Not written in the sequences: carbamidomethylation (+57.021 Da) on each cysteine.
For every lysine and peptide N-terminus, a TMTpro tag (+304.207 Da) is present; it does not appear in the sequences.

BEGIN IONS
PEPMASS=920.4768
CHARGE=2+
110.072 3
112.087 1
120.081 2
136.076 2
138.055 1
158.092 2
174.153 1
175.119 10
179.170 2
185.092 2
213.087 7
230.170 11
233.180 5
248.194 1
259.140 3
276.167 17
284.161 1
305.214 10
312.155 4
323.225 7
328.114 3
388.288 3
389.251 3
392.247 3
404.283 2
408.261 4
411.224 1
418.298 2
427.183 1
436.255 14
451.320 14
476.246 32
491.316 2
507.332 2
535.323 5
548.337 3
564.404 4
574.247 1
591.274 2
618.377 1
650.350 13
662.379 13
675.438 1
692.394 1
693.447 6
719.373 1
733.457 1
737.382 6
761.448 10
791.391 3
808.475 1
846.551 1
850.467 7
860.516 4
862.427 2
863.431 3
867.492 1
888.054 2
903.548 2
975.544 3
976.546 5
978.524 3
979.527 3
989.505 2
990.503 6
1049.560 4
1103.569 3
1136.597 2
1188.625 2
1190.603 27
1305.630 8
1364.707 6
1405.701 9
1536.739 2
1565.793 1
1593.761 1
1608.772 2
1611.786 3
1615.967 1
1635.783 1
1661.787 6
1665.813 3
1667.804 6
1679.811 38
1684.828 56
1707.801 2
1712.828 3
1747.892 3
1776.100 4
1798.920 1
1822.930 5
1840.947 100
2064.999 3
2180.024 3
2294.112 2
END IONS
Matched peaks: 476.246 y4, 1190.603 y11, 276.167 y2, 436.255 b1, 650.350 b3, 305.214 whole tag, 175.119 y1, 1305.630 y12, 850.467 b5, 737.382 b4, 1364.707 b10, 535.323 b2, 408.261 a1, 1049.560 b7, 979.527 b6 iso1, 791.391 y7, 978.524 b6, 1103.569 y10, 259.140 y2-NH3, 1136.597 b8, 591.274 y5, 862.427 y8, 158.092 y1-NH3, 507.332 a2, 574.247 y5-NH3, 112.087 imm R-NH3, 719.373 b4-H2O
Suggested sequence: MVDSLQASLDAETR (confident)
Elemental formula: C70[13C]7H131N19[15N]2O28S | Theoretical neutral mass: 1838.9369 Da | Cleavages seen: 12 of 13 | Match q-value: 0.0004 | Species: Python bivittatus | Measured neutral mass: 1838.939 Da

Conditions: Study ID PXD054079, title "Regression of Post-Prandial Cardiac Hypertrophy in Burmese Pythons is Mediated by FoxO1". Species sampled: Python bivittatus. Conditions of this sample: material: heart ventricle tissue; mixed: pooled feeding timepoints (TMT multiplex). Digested with trypsin. Note that the instrument was Q Exactive HF-X. Peaks come from MaxQuant's processed lists, in which most multiply charged fragments are given as 1+.